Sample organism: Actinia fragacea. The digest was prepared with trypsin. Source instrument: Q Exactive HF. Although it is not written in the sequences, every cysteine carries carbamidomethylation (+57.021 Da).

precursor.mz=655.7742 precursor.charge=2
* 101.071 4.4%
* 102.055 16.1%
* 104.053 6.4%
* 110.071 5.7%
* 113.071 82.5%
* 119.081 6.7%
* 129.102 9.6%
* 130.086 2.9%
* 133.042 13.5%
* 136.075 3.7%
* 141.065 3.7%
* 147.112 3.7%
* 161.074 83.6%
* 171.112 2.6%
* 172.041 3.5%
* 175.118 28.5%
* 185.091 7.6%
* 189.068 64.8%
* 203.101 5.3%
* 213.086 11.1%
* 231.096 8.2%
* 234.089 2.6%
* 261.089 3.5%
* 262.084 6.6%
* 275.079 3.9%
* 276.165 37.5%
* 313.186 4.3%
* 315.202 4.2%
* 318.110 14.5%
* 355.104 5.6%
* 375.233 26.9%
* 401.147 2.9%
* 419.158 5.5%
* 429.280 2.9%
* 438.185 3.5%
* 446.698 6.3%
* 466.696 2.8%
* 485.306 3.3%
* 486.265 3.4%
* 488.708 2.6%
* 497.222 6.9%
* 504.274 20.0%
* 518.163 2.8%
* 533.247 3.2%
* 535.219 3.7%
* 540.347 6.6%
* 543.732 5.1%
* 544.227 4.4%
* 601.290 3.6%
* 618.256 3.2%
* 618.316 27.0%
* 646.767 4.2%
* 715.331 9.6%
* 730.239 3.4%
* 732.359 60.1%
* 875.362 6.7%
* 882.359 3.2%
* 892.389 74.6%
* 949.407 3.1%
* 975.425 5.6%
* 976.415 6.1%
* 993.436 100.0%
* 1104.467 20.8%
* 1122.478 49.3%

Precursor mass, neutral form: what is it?
By the relation M = (m/z − 1.00728) × 2, M is 1309.534 Da.

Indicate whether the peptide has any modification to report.
No reportable modification.

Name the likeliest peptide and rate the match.
- GMETCNNEVTR (prob. 99%)

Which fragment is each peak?
y8 at 993.436 | a2 at 161.074 | y7 at 892.389 | b2 at 189.068 | y6 at 732.359 | y9 at 1122.478 | y2 at 276.165 | y1 at 175.118 | y5 at 618.316 | y3 at 375.233 | y9-18 at 1104.467 | y4 at 504.274 | imm E at 102.055 | b3 at 318.110 | imm C(cam) at 133.042 | internal ET-18 at 213.086 | y6-17 at 715.331 | internal ET at 231.096 | y8^2+ at 497.222 | y7-17 at 875.362 | internal TC at 262.084 | imm M at 104.053 | y7^2+ at 446.698 | y8-17 at 976.415 | y8-18 at 975.425 | b4 at 419.158 | internal ET-28 at 203.101 | prec-18^2+ at 646.767 | internal CN at 275.079 | y5-17 at 601.290 | internal ME at 261.089 | y7-17^2+ at 438.185 | y4-18 at 486.265 | y10-18^2+ at 618.256 | b4-18 at 401.147 | internal CNNE at 518.163 | y8-17^2+ at 488.708 | internal TC-28 at 234.089

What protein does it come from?
serine--tRNA ligase (LOC116300296, A0A6P8IA72, Actinia tenebrosa), residues 114 to 124.

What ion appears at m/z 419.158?
The ion b4 accounts for m/z 419.158: the first 4 residues (GMET), charge 1+.

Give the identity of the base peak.
m/z 993.436 = y8; the last 8 residues (TCNNEVTR), charge 1+.